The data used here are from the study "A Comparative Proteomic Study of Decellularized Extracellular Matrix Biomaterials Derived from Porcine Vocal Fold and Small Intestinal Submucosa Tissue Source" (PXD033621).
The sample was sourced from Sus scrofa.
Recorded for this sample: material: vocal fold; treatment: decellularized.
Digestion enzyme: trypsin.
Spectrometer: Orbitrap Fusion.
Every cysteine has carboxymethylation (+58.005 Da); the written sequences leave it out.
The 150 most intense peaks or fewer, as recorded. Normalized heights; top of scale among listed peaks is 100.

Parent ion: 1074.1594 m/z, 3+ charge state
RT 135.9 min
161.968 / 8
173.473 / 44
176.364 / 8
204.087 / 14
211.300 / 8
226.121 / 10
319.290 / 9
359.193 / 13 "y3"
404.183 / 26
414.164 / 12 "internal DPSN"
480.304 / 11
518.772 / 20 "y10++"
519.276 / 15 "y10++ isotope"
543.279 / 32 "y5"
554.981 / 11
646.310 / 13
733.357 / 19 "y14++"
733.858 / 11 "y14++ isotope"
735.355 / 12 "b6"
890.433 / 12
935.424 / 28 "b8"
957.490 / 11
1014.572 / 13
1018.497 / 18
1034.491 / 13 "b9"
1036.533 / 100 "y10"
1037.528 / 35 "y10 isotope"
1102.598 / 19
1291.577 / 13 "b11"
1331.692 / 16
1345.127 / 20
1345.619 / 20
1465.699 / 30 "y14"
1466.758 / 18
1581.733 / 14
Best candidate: NPVNYFAEVEQMAFDPSNMPPGIEPSPDK (probable, 90%)
Modifications: none | Elemental formula: C143H210N34O47S2 | Theoretical neutral mass: 3219.4529 Da | Error: +1.1 ppm | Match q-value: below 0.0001